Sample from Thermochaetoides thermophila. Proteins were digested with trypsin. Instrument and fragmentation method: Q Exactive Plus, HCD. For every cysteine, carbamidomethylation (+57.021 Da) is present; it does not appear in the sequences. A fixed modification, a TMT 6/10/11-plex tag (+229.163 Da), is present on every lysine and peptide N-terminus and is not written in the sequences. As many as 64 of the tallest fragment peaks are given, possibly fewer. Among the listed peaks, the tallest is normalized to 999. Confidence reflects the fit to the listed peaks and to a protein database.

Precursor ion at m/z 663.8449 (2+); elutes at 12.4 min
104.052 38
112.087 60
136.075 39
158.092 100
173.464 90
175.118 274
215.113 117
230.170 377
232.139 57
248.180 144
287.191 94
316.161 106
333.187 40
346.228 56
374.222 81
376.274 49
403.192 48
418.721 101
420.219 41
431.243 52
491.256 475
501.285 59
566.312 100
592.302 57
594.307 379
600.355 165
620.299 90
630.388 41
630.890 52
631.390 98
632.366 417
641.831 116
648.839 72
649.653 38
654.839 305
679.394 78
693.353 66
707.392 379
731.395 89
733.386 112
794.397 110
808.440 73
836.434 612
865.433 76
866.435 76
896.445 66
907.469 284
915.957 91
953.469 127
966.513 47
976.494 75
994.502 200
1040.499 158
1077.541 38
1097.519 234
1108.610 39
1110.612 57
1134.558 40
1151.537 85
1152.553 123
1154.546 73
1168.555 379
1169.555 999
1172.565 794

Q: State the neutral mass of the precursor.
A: The m/z less the proton mass (1.00728), all multiplied by 2, is 1325.675 Da.

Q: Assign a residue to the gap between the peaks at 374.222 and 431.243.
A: Gap: 57.021 | Match: glycine (G) | Residue mass: 57.021

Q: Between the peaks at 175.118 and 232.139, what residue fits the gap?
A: The match is glycine (G): gap 57.021, residue mass 57.021.

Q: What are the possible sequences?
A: GSGYIEASTGR
Estimated probability: 99%

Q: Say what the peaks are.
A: 112.087: imm(R-NH3); 136.075: imm(Y); 158.092: y1-NH3; 175.118: y1; 215.113: y2-NH3; 230.170: intact tag; 232.139: y2; 287.191: b1; 316.161: y3-NH3; 333.187: y3; 346.228: a2; 374.222: b2; 403.192: y4-NH3; 420.219: y4; 431.243: b3; 491.256: y5; 566.312: a4; 594.307: b4; 620.299: y6; 654.839: prec-H2O²⁺; 679.394: a5; 707.392: b5; 733.386: y7; 808.440: a6; 836.434: b6; 896.445: y8; 907.469: b7; 953.469: y9; 966.513: a8; 976.494: b8-H2O; 994.502: b8; 1040.499: y10; 1077.541: b9-H2O; 1134.558: b10-H2O

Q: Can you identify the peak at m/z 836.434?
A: The peak at m/z 836.434 is b6: the first 6 residues (GSGYIE), charge 1+.

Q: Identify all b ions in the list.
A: b1, b2, b3, b4, b5, b6, b7 and b8.

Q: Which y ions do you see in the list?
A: y1, y2, y3, y4, y5, y6, y7, y8, y9 and y10.